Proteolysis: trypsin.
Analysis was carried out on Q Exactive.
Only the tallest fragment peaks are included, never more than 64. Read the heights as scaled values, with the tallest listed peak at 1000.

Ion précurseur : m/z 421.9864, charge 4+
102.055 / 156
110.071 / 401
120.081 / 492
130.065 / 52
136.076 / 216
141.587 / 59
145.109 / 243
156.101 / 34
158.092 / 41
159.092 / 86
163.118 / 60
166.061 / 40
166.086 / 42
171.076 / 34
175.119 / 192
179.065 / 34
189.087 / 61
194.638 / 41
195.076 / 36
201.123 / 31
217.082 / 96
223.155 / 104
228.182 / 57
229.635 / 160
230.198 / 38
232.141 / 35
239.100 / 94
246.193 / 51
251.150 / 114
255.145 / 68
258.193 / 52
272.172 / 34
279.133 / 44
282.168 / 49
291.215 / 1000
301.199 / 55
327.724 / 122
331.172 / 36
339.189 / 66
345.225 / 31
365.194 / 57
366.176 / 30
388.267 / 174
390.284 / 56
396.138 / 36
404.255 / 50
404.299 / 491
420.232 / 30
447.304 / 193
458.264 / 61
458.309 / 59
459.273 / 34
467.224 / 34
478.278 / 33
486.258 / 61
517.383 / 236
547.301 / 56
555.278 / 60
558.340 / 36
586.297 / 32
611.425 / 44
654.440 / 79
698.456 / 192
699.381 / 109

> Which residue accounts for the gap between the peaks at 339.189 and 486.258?
The interval measures 147.069 and matches phenylalanine (F), residue mass 147.068.

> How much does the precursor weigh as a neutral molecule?
Evaluating 4 × (m/z − 1.00728) gives 1683.916 Da.

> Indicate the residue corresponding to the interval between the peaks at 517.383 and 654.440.
Gap: 137.057 | Match: histidine (H) | Residue mass: 137.059

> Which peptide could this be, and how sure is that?
(itraq4)-HGFSETDIHILK(itraq4) (99%)

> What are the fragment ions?
291.215 → y1
404.299 → y2
517.383 → y3
654.440 → y4
327.724 → y4^2
282.168 → b1
141.587 → b1^2
339.189 → b2
486.258 → b3
555.278 → b4-H2O
458.264 → a3
189.087 → internal SE-CO
217.082 → internal SE
223.155 → internal IH-CO
251.150 → internal IH
366.176 → internal DIH
467.224 → internal TDIH
102.055 → imm E
110.071 → imm H
120.081 → imm F
145.109 → cleaved tag